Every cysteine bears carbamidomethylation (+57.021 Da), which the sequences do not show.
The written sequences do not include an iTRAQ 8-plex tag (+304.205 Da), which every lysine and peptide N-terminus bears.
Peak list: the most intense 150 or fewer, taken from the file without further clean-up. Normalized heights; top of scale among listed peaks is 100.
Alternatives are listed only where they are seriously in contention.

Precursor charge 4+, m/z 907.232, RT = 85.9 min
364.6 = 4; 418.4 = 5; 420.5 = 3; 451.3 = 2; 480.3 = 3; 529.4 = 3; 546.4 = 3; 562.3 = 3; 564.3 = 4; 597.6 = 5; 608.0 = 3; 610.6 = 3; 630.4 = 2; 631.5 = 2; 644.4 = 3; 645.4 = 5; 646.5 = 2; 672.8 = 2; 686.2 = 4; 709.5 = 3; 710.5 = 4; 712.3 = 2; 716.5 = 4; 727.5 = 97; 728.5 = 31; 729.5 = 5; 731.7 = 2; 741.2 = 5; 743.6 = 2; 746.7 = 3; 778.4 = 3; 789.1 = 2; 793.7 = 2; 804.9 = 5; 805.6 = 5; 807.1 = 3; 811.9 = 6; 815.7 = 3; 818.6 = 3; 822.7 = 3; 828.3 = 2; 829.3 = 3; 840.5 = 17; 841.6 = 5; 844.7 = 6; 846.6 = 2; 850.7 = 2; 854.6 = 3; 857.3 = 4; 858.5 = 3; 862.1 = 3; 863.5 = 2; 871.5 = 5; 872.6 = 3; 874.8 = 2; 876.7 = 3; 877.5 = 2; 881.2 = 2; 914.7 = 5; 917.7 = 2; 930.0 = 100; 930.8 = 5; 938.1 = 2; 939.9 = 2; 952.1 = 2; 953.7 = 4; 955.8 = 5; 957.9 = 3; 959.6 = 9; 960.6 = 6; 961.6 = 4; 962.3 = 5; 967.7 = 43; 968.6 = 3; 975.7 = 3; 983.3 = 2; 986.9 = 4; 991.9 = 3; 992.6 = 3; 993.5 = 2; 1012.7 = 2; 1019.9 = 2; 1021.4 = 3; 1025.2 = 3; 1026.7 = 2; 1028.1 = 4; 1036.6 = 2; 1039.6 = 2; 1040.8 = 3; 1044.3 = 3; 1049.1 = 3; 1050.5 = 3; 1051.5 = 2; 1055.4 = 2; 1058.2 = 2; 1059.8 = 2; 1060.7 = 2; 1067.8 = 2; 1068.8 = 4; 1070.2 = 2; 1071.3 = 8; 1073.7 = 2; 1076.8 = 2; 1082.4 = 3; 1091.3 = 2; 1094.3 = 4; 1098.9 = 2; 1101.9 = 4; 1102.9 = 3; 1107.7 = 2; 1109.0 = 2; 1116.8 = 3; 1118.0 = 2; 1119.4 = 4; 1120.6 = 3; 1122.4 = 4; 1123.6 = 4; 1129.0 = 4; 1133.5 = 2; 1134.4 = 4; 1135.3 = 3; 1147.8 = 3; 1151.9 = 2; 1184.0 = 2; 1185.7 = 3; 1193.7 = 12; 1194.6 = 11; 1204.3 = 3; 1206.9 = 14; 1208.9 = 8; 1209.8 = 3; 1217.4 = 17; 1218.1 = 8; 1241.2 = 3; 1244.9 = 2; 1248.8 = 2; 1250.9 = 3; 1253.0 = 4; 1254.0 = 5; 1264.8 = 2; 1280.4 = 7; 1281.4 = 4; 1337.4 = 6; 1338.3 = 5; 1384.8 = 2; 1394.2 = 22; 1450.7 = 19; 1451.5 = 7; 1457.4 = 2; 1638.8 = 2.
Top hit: IQVAQDYAPAEFYLQVDRFNLLPTEQPR (strong)
Elemental formula: C159[13C]7H253N42[15N]O48
Calculated monoisotopic mass: 3624.8883 Da
Share of listed intensity explained: 37%
Cleavages seen: 13 of 27
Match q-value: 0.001
From protein: Adrenocortical dysplasia protein homolog (Acd, Q4FZR5)
Peaks accounted for: 630.4 [y5+], 727.5 [y6+], 840.5 [y7+], 953.7 [y8+], 1217.4 [y20++], 418.4 [b1+], 546.4 [b2+], 645.4 [b3+], 716.5 [b4+], 844.7 [b5+], 959.6 [b6+], 1193.7 [b8+], 1071.3 [b16++], 1206.9 [b18++], 1394.2 [b21++], 1450.7 [b22++], 709.5 [y6-H2O+], 1208.9 [y20-NH3++], 646.5 [b3+ isotope], 728.5 [y6+ isotope], 841.6 [y7+ isotope], 960.6 [b6+ isotope], 1194.6 [b8+ isotope]

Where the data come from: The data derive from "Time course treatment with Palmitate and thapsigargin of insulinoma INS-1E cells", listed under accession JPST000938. Sample source (organism): Rattus rattus. The sample: material: INS-1E insulinoma cells; strain: INS-1E. Cleaved with trypsin. Instrument: LTQ Orbitrap Velos, CID. Expect fragment mass errors of up to 0.5 m/z.